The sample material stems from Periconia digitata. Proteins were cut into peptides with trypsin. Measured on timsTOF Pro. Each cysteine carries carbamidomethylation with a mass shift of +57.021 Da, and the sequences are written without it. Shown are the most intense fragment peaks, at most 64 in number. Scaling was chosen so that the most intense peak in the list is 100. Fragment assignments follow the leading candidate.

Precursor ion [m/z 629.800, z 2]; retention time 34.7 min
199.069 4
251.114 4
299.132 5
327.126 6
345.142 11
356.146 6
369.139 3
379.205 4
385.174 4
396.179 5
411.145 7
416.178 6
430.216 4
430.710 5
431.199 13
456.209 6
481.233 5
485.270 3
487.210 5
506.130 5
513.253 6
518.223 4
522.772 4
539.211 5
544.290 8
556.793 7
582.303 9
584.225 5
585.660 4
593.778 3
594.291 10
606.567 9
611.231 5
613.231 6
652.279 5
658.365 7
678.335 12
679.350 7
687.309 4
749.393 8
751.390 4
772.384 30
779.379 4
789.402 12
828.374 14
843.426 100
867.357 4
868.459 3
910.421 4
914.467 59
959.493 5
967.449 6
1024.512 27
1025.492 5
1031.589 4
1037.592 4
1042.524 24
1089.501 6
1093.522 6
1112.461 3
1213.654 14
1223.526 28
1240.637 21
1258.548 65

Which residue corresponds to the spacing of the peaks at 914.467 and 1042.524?
Gap of 128.057 observed, consistent with residue mass 128.059 for glutamine (Q).

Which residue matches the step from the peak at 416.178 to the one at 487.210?
gap=71.032; residue=alanine (A); residue mass=71.037

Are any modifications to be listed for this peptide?
The answer is no.

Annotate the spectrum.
[(199.069, "b2-H2O"), (327.126, "b3-H2O"), (345.142, "b3"), (379.205, "internal-LHGA"), (416.178, "b4"), (431.199, "y4"), (487.210, "b5"), (513.253, "y10-NH3++"), (544.290, "y5"), (584.225, "b6-H2O"), (772.384, "y7"), (843.426, "y8"), (914.467, "y9"), (1024.512, "y10-H2O"), (1025.492, "y10-NH3"), (1042.524, "y10"), (1093.522, "b11")]

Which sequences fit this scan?
DTQAADLLHGAF (confident, 99%)

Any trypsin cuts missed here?
None.